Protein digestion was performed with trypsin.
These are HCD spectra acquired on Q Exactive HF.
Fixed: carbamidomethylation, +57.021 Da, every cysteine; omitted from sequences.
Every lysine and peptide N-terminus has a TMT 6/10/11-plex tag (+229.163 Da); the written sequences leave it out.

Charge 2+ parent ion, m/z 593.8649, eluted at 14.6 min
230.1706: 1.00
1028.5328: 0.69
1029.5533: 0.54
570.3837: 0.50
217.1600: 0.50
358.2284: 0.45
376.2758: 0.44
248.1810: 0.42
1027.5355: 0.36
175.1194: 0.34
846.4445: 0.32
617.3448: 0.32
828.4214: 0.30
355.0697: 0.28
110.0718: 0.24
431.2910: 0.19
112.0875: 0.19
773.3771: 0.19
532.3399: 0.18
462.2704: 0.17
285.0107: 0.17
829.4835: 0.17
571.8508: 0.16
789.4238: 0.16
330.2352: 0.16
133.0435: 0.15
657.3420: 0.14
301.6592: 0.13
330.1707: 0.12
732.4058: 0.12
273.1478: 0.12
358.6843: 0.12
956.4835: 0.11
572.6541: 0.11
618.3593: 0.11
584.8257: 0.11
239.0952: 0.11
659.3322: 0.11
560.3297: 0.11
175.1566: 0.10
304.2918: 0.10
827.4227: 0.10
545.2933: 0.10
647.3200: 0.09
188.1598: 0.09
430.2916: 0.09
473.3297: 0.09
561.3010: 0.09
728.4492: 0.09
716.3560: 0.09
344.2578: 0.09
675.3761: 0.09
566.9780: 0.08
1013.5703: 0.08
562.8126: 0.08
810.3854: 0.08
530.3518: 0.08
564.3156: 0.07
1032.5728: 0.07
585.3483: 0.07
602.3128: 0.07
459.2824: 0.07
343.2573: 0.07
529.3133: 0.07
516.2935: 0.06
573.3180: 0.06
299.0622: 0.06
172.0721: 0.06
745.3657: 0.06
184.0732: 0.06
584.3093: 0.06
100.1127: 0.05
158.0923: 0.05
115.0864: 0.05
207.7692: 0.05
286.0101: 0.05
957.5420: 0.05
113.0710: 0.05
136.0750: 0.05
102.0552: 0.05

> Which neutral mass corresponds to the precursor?
Neutral mass = 2 × (m/z − 1.00728) = 1185.715 Da.

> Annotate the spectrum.
| m/z | ion |
|---|---|
| 376.2758 | y1 |
| 473.3297 | y2 |
| 570.3837 | y3 |
| 728.4492 | y5 |
| 829.4835 | y6 |
| 358.2284 | b1 |
| 459.2824 | b2 |
| 516.2935 | b3 |
| 617.3448 | b4 |
| 330.2352 | a1 |
| 585.3483 | p-NH3²⁺ |
| 230.1706 | cleaved tag |

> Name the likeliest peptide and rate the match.
QTGTPPK
Probability: 99%
Competing matches: n/a

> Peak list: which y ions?
y1, y2, y3, y5 and y6.